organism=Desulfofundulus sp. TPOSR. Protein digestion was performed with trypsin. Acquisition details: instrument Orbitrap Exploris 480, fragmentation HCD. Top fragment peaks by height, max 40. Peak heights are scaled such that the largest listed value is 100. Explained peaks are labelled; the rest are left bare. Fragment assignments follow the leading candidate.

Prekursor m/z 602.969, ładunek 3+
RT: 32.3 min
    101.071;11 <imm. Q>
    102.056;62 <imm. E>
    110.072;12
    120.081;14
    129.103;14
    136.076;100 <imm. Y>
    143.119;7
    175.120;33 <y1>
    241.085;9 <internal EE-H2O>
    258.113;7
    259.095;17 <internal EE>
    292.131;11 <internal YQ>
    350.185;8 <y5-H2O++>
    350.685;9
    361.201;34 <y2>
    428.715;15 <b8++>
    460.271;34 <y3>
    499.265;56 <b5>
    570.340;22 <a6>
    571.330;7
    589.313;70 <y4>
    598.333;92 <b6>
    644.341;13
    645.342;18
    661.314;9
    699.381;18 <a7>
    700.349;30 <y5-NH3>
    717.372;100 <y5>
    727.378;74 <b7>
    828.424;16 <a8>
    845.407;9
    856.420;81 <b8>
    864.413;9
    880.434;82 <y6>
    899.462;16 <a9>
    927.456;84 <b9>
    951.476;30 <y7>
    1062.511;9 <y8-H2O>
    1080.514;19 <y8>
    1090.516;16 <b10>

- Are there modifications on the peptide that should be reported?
  No modifications to list.

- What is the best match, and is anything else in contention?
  {"RDLGGVEEAYQEVWR": "confident"}

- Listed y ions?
  y1, y2, y3, y4, y5, y6, y7 and y8.

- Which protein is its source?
  Phosphoribosylaminoimidazole-succinocarboxamide synthase (purC, A0A1M6IVI9, Desulfofundulus thermosubterraneus), residues 216 to 230.